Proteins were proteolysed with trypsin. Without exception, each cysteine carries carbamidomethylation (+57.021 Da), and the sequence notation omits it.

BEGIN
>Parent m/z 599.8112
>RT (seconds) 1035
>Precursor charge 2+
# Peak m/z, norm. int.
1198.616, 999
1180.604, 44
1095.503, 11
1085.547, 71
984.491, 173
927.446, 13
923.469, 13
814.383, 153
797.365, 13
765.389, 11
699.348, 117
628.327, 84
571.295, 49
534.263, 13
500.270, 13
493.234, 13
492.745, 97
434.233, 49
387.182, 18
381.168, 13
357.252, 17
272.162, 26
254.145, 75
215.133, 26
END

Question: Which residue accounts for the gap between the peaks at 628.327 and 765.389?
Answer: Gap 137.062: histidine (H), residue mass 137.059.

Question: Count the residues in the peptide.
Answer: It contains 12 residues.

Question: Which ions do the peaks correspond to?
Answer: 1198.62 = precursor | 984.49 = y10 | 814.38 = y8 | 699.35 = y7 | 492.75 = y10++ | 628.33 = b7 | 254.15 = b3-H2O | 1085.55 = y11 | 434.23 = y4 | 571.30 = y5 | 272.16 = b3 | 500.27 = b5 | 534.26 = y11-H2O++ | 923.47 = b10 | 797.37 = y8-NH3 | 765.39 = b8

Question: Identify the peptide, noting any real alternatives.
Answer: LTGLDAGHSATR
Conf.: near certain, 99%
Next best: none

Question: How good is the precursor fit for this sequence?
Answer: The calculated m/z equals 599.8124; accordingly, the error equals -2.0 ppm.